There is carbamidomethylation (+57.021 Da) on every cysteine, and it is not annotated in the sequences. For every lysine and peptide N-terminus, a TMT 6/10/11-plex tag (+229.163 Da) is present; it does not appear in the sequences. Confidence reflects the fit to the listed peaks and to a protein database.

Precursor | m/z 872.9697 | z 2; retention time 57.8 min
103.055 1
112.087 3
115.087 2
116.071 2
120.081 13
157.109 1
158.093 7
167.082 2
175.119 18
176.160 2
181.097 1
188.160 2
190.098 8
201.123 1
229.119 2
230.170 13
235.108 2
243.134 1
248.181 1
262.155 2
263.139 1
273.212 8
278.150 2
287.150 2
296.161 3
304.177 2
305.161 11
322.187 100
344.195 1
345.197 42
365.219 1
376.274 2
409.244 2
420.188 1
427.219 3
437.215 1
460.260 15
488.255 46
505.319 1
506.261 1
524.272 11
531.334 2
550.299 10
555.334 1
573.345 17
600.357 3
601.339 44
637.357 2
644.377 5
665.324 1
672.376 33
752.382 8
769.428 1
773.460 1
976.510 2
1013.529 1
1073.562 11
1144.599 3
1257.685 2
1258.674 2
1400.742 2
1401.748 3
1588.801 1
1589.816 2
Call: DE(+14.02)LAPPTLDLDFR
Estimated confidence: very likely, 90%
Mods: methylation on E2
Calculated mass: 1743.9246 Da
Mass error: +0.1 ppm
Cleavages seen: 10 of 12
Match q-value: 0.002
From protein: Titin (Ttn, A2ASS6)
Position in protein: 18602-18614
Species: Mus musculus
Observed mass: 1743.925 Da
Assignments: 322.187: y2, 488.255: b2, 601.339: b3, 345.197: b1, 672.376: b4, 175.119: y1, 573.345: a3, 460.260: a2, 230.170: tag ion, 120.081: Imm-F, 524.272: internal PPTLD, 1073.562: y9, 305.161: y2-NH3, 550.299: y4, 158.093: y1-NH3, 644.377: a4, 427.219: internal PTLD, 296.161: internal PPT, 1144.599: y10, 112.087: Imm-R-NH3, 1401.748: y12 isotope, 976.510: y8, 409.244: internal PPTL, 1400.742: y12, 278.150: internal PPT-H2O, 304.177: y2-H2O, 637.357: internal PPTLDL, 229.119: internal LD, 1257.685: y11, 201.123: internal LD-CO, 665.324: y5, 437.215: y3, 769.428: b5, 157.109: y1-H2O, 420.188: y3-NH3

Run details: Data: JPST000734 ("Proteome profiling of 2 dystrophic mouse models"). Source organism: Mus musculus. Sample details: strain: C57BL/6 background; material: tibialis anterior muscle; health: mixed: healthy and Duchenne muscular dystrophy models; multiplexed genotypes: wild type, mdx, mdx52 (3 mice each); fraction: IEF fraction 07. Digestion enzyme: trypsin. Measured on Q Exactive (HCD).